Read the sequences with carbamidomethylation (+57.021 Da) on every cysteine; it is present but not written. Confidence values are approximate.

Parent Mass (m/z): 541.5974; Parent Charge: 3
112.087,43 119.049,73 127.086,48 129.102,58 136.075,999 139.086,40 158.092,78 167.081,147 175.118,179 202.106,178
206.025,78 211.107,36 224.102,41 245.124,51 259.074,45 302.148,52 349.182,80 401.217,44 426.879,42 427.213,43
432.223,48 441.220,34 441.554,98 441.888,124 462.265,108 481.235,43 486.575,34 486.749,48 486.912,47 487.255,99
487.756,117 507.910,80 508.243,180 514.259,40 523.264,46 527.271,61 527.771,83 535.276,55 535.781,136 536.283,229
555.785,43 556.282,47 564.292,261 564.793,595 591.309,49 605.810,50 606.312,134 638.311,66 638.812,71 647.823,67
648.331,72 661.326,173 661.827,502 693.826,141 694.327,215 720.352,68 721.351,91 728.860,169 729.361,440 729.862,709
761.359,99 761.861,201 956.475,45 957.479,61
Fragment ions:
y1: 175.118
y3: 349.182
y4: 462.265
y5: 591.309
y6: 720.352
y8++: 487.255
y9++: 535.781
y10++: 564.292
y13++: 761.861
y13+++: 508.243
y1-NH3: 158.092
y2-NH3: 245.124
y8-NH3: 956.475
y9-NH3++: 527.271
imm. R-NH3: 112.087
imm. Y: 136.075
y8++ isotope: 487.756
y9-NH3++ isotope: 527.771
y9++ isotope: 536.283
y10++ isotope: 564.793
y6 isotope: 721.351
y8-NH3 isotope: 957.479
Best match: VYTMGPPREELSSR via the M+1 peak
Estimated confidence: long shot

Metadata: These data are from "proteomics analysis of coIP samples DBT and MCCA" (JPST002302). The sample was taken from Mus musculus. Sample details: genotype: wild type; treatment: anti-DBT antibody pull-down. The peptides come from proteins digested with trypsin. The mass spectrometer used was Q Exactive, with HCD as the fragmentation method.